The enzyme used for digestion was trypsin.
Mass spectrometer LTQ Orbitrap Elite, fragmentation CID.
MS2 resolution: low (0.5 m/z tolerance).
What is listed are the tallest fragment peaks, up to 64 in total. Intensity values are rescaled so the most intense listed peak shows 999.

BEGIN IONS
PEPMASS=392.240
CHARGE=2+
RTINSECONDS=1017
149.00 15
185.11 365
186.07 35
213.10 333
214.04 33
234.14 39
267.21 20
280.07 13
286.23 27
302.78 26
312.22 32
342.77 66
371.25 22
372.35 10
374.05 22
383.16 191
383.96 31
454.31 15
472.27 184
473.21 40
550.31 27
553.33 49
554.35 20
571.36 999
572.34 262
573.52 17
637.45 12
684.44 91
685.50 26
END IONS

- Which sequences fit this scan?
  VLVTHSK - firm, 99%

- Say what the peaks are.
  185.11 = a2 | 213.10 = b2 | 234.14 = y2 | 286.23 = y5 2+ | 312.22 = b3 | 342.77 = y6 2+ | 371.25 = y3 | 383.16 = parent-H2O 2+ | 472.27 = y4 | 473.21 = y4 13C | 550.31 = b5 | 553.33 = y5-H2O | 571.36 = y5 | 572.34 = y5 13C | 637.45 = b6 | 684.44 = y6 | 685.50 = y6 13C

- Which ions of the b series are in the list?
  b2, b3, b5 and b6.

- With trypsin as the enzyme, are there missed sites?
  Missed cleavages: none.